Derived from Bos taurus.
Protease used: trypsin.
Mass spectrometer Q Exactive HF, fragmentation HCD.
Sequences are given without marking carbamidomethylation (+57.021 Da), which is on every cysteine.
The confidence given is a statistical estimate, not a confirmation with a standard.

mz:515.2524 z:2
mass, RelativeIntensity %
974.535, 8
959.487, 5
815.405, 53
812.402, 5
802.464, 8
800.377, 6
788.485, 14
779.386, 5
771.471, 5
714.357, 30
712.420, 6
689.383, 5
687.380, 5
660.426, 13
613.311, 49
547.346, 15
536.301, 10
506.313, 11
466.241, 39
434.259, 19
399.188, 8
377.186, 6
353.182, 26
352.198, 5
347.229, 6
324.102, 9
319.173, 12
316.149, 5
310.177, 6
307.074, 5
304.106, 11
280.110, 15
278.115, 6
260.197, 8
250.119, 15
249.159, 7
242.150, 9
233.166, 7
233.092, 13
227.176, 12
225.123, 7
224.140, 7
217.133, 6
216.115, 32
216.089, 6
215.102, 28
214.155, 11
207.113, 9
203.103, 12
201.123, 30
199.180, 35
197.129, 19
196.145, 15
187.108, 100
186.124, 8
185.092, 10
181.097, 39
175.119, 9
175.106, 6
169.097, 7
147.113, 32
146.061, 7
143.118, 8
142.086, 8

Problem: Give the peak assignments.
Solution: 175.12 y1 +R, 319.17 y3 +SG, 466.24 y4 +F, 613.31 y5 +F, 714.36 y6 +T, 815.41 y7 +T, 215.10 b2 +DV, 316.15 b3 +T, 399.19 b4-H2O, 187.11 a2

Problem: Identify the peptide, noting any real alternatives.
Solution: DVTTFFSGR
P(correct): 99%
Probable second peptide in the scan: QLQLISSLK (2+), giving 147.11 y1, 242.15 b2, 260.20 y2, 347.23 y3, 434.26 y4, 547.35 y5, 660.43 y6, 788.49 y7